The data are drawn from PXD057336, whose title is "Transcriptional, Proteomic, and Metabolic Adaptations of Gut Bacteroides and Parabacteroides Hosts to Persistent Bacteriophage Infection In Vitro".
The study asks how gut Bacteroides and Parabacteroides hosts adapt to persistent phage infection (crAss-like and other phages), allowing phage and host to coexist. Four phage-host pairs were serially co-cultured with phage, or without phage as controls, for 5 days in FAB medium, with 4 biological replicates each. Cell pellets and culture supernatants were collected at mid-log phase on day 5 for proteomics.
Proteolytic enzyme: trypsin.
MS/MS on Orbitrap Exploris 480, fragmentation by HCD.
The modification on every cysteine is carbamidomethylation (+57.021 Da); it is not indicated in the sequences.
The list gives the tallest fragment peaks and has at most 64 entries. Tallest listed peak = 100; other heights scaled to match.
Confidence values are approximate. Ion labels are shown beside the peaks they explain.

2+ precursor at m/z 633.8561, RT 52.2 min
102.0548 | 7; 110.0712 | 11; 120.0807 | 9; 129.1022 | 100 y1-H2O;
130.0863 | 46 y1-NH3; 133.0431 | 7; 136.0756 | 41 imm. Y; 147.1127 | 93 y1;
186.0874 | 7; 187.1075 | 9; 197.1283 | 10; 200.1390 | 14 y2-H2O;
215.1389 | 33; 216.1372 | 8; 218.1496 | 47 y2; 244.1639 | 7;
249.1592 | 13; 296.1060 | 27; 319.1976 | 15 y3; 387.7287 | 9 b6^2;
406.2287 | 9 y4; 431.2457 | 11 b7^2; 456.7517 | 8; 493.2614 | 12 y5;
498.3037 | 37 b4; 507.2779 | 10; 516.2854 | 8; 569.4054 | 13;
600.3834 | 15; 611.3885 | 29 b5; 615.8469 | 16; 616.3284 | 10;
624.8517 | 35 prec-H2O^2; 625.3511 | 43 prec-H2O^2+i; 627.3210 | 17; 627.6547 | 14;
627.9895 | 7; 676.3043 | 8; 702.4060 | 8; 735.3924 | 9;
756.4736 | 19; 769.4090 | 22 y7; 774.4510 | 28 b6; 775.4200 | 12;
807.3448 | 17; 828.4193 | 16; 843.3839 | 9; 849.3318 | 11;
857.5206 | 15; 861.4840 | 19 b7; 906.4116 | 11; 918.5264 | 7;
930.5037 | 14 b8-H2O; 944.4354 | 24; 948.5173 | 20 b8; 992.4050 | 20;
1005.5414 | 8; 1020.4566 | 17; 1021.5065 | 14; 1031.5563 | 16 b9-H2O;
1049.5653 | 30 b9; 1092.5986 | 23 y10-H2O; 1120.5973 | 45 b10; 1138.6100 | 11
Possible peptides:
- RLIDIYSSTAK (99%)
Molecular formula: C56H95N15O18; Precursor mass error: -0.2 ppm; Intensity explained: 60%; Backbone bonds with an ion: 7 of 10; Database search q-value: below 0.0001; Precursor neutral mass: 1265.698 Da